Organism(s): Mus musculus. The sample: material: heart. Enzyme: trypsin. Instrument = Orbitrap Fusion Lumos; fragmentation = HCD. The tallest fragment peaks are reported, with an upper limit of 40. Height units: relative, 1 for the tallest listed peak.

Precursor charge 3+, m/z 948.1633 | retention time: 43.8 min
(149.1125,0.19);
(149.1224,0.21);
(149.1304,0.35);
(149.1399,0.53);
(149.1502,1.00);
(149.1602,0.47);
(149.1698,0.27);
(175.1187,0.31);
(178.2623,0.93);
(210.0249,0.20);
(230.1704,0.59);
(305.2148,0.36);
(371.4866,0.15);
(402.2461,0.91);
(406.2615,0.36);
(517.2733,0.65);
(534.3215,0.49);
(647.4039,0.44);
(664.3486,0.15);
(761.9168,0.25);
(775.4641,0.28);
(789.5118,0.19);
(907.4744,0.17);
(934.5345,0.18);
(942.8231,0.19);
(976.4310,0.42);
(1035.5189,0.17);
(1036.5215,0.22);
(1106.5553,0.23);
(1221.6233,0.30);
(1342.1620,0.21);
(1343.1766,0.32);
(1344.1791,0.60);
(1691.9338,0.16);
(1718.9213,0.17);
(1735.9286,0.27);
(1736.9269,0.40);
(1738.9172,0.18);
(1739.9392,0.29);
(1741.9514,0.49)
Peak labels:
ion	m/z
y1 +R	175.1187
y3 +LN	402.2461
y4 +D	517.2733
y8	976.4310
b1 +[TMTpro]-T	406.2615
b2 +Q	534.3215
b3 +I	647.4039
b4 +Q	775.4641
tag ion	305.2148
Matches:
* [TMTpro]-TQIQSQESDLK[TMTpro]SQEDDLNR 90%
PTMs: a TMTpro tag on the N-terminus and a TMTpro tag on K11; Chemical formula: C105[13C]14H198N30[15N]4O45; Monoisotopic mass: 2841.4601 Da; Precursor error: +2.8 ppm; Matched intensity: 30%; From protein: Epidermal growth factor receptor substrate 15-like 1 (Eps15l1, Q60902); Position in protein: 480-498; Neutral mass: 2841.468 Da